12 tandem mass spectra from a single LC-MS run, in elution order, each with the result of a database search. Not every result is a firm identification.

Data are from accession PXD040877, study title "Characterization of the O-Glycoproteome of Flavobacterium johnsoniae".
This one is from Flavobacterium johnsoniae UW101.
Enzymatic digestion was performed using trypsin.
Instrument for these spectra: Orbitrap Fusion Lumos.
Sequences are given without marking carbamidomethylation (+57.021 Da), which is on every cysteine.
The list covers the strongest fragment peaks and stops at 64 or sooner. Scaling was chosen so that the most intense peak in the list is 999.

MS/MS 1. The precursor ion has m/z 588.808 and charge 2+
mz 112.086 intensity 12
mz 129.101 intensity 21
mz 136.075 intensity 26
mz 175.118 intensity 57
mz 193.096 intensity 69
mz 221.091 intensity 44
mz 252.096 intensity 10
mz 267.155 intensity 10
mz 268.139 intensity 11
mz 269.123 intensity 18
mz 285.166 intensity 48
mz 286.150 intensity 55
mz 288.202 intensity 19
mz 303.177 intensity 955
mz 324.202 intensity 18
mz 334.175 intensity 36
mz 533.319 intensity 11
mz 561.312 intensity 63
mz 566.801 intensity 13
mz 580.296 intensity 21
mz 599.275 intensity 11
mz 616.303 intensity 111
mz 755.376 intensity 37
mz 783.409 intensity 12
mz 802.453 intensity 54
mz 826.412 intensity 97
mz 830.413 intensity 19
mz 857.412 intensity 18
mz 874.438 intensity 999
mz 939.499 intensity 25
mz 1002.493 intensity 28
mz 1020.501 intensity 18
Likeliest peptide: GYIARPTDQR (0.99)
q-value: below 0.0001
Neutral mass: 1175.601 Da
Ions assigned:
y1	175.12
y2	303.18
y5	616.30
b2	221.09
b3	334.18
b5	561.31
b8	874.44
b9	1002.49
y2-H2O	285.17
y2-NH3	286.15
y5-NH3	599.28
y6-NH3	755.38
y7-NH3	826.41
y8-NH3	939.50
b8-NH3	857.41
a2	193.10
a5	533.32
p-NH3^2	580.30
imm R-NH3	112.09
imm Y	136.08

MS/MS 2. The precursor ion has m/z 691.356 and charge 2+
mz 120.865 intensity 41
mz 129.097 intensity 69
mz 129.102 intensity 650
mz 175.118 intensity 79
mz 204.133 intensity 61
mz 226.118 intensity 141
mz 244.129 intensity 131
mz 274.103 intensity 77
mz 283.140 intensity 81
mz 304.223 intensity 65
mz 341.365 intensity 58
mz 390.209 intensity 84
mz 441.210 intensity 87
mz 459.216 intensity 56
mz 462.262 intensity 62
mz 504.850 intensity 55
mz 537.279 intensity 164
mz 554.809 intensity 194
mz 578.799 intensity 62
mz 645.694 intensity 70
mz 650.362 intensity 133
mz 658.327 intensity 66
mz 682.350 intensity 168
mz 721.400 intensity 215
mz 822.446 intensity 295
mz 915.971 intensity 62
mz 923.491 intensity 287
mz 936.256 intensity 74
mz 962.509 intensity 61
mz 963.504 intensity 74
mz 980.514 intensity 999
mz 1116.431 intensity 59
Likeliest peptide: TGDKGTTALFGGTR (0.99)
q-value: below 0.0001
Neutral mass: 1380.697 Da
Ions assigned:
y1	175.12
y4	390.21
y5	537.28
y6	650.36
y7	721.40
y8	822.45
y9	923.49
y10	980.51
y11^2	554.81
b3	274.10
b5	459.22
y10-H2O	962.51
b5-H2O	441.21
p-H2O^2	682.35
internal DK	244.13
y10-H2O M+1	963.50

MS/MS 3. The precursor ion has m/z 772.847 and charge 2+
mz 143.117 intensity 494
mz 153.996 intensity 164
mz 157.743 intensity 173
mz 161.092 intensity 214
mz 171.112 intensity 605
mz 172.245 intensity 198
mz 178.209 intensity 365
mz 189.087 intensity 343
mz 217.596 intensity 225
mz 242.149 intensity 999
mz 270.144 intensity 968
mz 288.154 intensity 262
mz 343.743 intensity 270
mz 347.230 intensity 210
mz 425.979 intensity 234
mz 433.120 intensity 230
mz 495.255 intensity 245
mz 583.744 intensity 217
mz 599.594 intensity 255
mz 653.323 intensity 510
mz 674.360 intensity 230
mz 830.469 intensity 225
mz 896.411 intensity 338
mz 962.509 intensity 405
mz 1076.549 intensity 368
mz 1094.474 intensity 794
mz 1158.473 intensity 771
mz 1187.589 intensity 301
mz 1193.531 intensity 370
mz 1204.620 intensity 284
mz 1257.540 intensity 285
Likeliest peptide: TSVVDM[Oxidation]NEGTSGGFK (0.90)
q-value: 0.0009
Neutral mass: 1543.679 Da
Ions assigned:
y5	495.26
y7	653.32
y9	896.41
y11	1158.47
y12	1257.54
b2	189.09
b3	288.15
y11-CH4SO	1094.47
b3-H2O	270.14
a2	161.09
Further peaks fit a co-eluting peptide: AVAVQNTNTAEVVTK (2+), giving b2 171.11, b3 242.15, y3 347.23, y9 962.51, y11 1204.62

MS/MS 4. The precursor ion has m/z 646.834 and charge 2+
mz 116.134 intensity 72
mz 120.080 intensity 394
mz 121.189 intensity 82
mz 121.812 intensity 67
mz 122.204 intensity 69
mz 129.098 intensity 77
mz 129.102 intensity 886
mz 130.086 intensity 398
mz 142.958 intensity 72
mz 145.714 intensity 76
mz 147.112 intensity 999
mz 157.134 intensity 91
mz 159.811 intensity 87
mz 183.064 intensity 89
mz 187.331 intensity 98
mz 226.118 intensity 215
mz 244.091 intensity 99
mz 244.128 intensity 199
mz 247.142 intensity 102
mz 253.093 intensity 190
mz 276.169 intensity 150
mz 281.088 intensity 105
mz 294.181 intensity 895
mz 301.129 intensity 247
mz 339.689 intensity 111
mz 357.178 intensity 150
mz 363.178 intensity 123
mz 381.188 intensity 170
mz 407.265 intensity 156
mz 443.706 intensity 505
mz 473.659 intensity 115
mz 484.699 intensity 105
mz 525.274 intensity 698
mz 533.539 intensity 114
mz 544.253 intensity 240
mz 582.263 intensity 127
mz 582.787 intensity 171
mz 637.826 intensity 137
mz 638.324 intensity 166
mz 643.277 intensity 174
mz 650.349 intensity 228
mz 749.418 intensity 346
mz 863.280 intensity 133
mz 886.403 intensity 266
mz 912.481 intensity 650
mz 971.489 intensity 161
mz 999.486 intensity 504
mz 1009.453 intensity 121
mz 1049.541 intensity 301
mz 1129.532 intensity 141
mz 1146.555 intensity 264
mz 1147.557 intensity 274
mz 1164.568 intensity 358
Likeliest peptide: KDHYVNELFK (0.99)
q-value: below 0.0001
Neutral mass: 1291.653 Da
Ions assigned:
y1	147.11
y2	294.18
y3	407.27
y5	650.35
y6	749.42
y7	912.48
y8	1049.54
y8^2	525.27
y9	1164.57
y9^2	582.79
b2	244.13
b3	381.19
b4	544.25
b7	886.40
b7^2	443.71
b8	999.49
b9	1146.56
y1-H2O	129.10
y1-NH3	130.09
y2-H2O	276.17
b2-H2O	226.12
b3-H2O	363.18
b9-NH3	1129.53
a8	971.49
p-H2O^2	637.83
p-NH3^2	638.32
internal NE	244.09
internal DH	253.09
internal HY	301.13
internal NEL	357.18
imm F	120.08
b9 M+1	1147.56

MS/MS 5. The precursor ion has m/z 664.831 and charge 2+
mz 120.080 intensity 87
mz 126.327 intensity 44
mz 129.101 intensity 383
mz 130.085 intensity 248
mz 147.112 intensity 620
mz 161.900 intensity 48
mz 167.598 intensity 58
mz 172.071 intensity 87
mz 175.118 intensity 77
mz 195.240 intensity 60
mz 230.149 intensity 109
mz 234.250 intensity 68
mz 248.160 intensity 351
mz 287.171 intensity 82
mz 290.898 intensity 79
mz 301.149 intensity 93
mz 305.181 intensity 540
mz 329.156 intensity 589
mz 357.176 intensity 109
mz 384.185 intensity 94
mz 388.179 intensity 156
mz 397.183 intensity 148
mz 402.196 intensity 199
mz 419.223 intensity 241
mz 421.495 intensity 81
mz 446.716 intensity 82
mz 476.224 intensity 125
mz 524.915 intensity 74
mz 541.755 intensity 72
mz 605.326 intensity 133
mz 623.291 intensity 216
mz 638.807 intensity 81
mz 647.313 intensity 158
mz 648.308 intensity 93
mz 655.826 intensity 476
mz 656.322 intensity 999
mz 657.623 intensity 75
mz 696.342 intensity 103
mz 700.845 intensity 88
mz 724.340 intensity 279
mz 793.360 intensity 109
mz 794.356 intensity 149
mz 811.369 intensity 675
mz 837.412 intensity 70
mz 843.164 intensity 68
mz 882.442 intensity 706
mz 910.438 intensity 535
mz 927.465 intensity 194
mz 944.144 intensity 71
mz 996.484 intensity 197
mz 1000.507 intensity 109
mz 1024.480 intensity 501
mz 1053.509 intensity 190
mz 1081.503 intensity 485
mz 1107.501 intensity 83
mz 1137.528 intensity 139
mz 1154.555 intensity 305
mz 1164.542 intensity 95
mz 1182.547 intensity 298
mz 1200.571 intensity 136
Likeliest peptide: RGDFFTSVNGTK (0.99)
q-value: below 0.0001
Neutral mass: 1327.647 Da
Ions assigned:
y1	147.11
y2	248.16
y3	305.18
y4	419.22
y6	605.33
y9	1000.51
b3	329.16
b4	476.22
b5	623.29
b6	724.34
b7	811.37
b8	910.44
b9	1024.48
b10	1081.50
b11	1182.55
y1-H2O	129.10
y1-NH3	130.09
y2-H2O	230.15
y3-H2O	287.17
y4-NH3	402.20
b7-H2O	793.36
b7-H2O^2	397.18
b8-H2O^2	446.72
b11-H2O	1164.54
a6	696.34
a8	882.44
a9	996.48
a10	1053.51
a11	1154.56
p-H2O^2	655.83
p-NH3^2	656.32
internal NG	172.07
internal SVN	301.15
imm F	120.08

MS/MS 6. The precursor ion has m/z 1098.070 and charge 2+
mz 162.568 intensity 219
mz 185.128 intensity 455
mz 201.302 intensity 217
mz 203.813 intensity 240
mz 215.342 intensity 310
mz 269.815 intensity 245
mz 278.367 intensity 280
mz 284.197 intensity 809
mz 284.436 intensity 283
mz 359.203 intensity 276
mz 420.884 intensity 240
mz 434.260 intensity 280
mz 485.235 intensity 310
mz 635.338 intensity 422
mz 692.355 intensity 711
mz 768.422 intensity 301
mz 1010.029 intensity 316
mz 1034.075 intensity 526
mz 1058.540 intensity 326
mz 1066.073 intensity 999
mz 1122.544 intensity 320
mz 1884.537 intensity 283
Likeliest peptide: IAVIGENAIKM[Oxidation]M[Oxidation]TVGGGSSSLK (0.90)
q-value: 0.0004
Neutral mass: 2194.125 Da
Ions assigned:
y4	434.26
y7	635.34
y8	692.36
b2	185.13
b3	284.20
b8	768.42
y12-CH4SO	1122.54
p-CH4SO^2	1066.07

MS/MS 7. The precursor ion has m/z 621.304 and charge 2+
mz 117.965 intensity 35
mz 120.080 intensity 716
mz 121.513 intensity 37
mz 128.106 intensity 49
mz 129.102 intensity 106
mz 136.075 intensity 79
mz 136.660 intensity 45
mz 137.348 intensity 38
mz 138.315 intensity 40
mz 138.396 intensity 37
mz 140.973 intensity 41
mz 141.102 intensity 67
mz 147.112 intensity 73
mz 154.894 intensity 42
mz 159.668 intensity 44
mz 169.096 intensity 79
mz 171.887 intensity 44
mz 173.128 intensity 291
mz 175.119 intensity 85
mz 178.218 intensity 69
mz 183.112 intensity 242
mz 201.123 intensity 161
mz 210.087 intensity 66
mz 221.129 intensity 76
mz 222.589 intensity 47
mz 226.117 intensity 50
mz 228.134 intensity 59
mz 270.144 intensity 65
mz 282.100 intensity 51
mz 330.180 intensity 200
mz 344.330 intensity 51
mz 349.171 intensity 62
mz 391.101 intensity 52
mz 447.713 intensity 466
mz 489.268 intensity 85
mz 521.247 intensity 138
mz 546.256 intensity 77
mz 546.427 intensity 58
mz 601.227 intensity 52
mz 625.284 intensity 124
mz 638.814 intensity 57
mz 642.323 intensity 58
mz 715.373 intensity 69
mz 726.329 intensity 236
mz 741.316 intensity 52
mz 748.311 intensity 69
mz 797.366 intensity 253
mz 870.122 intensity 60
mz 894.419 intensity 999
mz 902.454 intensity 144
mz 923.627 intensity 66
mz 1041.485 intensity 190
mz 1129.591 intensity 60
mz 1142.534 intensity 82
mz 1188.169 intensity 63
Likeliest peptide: VTFPATFESDK (0.99)
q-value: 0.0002
Neutral mass: 1240.593 Da
Ions assigned:
y1	147.11
y3	349.17
y5	625.28
y6	726.33
y7	797.37
y8	894.42
y8^2	447.71
y9	1041.49
y9^2	521.25
y10	1142.53
b2	201.12
y1-H2O	129.10
b2-H2O	183.11
b3-H2O	330.18
a2	173.13
internal PA-CO	141.10
internal PA	169.10
internal PAT	270.14
internal PATFE	546.26
imm F	120.08

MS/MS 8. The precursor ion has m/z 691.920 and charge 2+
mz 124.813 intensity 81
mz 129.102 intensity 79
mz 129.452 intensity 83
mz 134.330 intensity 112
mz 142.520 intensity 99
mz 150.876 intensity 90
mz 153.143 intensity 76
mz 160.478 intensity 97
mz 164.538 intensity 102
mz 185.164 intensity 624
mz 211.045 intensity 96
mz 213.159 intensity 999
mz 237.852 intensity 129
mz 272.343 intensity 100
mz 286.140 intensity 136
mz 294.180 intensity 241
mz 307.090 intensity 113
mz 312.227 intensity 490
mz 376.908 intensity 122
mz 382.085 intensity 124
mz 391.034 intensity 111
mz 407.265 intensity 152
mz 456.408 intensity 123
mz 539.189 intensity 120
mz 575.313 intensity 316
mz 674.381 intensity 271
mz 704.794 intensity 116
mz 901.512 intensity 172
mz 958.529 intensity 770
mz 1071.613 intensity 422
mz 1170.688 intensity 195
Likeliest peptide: VLVLGGGIVGTQAAK (0.90)
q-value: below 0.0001
Neutral mass: 1381.825 Da
Ions assigned:
y6	575.31
y7	674.38
y10	901.51
y11	958.53
y12	1071.61
y13	1170.69
b2	213.16
b3	312.23
y1-H2O	129.10
a2	185.16

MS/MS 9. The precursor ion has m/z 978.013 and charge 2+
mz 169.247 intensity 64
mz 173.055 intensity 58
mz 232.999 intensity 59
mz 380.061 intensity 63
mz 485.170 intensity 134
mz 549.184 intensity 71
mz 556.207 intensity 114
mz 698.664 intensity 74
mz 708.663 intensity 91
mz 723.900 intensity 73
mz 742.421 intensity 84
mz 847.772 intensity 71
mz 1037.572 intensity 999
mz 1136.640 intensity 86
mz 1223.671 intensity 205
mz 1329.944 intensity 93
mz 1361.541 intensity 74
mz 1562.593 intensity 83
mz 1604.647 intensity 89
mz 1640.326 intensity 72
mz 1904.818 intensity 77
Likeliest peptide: GM[Oxidation]EALTLSVPPTPGNSIVR (0.60)
Neutral mass: 1954.011 Da
Ions assigned:
y7	742.42
y10	1037.57
y11	1136.64
y12	1223.67

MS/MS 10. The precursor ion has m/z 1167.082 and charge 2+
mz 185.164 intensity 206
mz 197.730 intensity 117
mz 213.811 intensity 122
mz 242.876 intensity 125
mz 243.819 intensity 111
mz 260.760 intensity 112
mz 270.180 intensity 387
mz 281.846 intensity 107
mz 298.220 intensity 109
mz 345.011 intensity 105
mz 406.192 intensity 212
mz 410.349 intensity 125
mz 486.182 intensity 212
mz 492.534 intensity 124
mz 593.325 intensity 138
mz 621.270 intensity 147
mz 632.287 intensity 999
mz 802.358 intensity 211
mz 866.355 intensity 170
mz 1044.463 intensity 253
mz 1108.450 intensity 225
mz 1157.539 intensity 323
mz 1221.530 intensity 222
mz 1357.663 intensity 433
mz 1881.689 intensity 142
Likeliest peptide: VIGLSNQSISILNQSM[Oxidation]PEGSDK (0.90)
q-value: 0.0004
Neutral mass: 2332.149 Da
Ions assigned:
y4	406.19
y6	632.29
y8	866.36
y10	1108.45
y11	1221.53
b3	270.18
y8-CH4SO	802.36
y10-CH4SO	1044.46
y11-CH4SO	1157.54
y13-CH4SO	1357.66
a2	185.16
internal PEGSD	486.18

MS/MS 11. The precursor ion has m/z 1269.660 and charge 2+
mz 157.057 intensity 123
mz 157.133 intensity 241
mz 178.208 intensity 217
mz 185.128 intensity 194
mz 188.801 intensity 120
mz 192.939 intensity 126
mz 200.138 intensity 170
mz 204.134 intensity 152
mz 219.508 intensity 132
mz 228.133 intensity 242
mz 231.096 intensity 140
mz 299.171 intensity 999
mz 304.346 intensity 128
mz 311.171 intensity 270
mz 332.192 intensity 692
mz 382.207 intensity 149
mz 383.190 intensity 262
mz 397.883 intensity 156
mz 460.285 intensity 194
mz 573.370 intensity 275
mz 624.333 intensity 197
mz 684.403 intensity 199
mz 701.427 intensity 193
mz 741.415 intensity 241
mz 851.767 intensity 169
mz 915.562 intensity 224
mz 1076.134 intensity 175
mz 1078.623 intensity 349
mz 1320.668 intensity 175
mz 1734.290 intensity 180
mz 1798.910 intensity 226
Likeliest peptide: AINLTEVENNNTFYTLQLKGAGK (0.90)
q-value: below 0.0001
Neutral mass: 2537.305 Da
Ions assigned:
y2	204.13
y4	332.19
y5	460.29
y6	573.37
y7	701.43
y9	915.56
y10	1078.62
b2	185.13
b3	299.17
b7	741.42
y7-NH3	684.40
b6-H2O	624.33
a2	157.13
internal IN-CO	200.14
internal IN	228.13
internal TE	231.10

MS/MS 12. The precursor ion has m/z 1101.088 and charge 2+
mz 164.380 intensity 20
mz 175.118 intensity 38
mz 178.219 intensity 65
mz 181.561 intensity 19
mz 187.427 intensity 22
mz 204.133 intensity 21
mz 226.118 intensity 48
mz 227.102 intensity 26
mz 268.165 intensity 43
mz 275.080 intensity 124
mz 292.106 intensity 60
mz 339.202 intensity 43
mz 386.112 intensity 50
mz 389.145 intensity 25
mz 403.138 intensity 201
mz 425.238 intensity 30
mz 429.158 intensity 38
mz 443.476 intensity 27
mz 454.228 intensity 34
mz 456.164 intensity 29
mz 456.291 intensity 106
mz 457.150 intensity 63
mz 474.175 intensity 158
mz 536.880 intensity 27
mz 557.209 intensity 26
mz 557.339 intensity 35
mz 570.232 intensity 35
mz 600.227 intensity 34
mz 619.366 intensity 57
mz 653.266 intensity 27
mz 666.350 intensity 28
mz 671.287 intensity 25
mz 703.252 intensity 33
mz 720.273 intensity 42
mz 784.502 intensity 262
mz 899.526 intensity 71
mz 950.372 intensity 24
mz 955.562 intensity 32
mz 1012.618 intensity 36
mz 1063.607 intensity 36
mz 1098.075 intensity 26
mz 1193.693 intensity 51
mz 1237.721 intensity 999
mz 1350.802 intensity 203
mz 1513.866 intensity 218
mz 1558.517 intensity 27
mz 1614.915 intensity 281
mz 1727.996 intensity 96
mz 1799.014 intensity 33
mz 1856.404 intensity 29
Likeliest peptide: CNQALTYLPQLDKVTPALR (0.99)
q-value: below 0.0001
Neutral mass: 2200.161 Da
Ions assigned:
y1	175.12
y4	456.29
y5	557.34
y7	784.50
y8	899.53
y9	1012.62
y11	1237.72
y11^2	619.37
y12	1350.80
y13	1513.87
y14	1614.92
y15	1728.00
b2	275.08
b3	403.14
b4	474.18
b3-NH3	386.11
b4-H2O	456.16
b4-NH3	457.15
b5-NH3	570.23
internal PQ	226.12
internal LPQ	339.20
internal PQLD	454.23